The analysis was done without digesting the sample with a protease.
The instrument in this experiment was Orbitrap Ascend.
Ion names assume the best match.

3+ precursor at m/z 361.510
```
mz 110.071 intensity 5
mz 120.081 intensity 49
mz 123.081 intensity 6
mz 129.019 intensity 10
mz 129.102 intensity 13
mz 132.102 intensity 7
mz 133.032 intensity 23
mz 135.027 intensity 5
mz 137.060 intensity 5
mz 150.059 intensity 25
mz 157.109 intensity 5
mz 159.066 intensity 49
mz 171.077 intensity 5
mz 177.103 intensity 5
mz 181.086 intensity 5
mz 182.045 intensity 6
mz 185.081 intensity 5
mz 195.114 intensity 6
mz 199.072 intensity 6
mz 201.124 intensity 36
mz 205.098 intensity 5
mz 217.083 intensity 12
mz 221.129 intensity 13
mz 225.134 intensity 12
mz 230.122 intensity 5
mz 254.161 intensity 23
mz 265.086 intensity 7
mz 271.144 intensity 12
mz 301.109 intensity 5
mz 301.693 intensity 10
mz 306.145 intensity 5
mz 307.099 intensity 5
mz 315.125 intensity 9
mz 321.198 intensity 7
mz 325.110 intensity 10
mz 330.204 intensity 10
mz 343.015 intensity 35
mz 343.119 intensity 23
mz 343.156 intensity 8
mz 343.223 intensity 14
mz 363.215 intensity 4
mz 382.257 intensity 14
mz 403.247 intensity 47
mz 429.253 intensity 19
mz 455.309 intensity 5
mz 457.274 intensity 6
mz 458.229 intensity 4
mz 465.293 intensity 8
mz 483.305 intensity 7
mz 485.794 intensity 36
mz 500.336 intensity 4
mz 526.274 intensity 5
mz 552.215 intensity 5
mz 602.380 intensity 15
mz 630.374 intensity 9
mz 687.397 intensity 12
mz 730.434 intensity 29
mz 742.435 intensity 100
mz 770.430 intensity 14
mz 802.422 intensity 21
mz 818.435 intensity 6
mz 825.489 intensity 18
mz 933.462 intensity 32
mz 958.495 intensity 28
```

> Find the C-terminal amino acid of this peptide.
Methionine, M.

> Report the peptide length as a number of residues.
9 amino acid residues.

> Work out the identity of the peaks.
- 150.06: y_1+ +M
- 265.09: y_2+ +D
- 254.16: b_2+ +RP
- 382.26: b_3+ +K
- 483.31: b_4+ +T
- 630.37: b_5+ +F
- 687.40: b_6+ +G
- 818.44: b_7+ +M
- 933.46: b_8+ +D
- 465.29: b_4-H2O+
- 458.23: b_8-H2O++
- 455.31: a_4+
- 602.38: a_5+
- 306.15: internal TFG
- 120.08: Imm-F

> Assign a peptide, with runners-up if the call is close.
RPKTFGMDM - 99%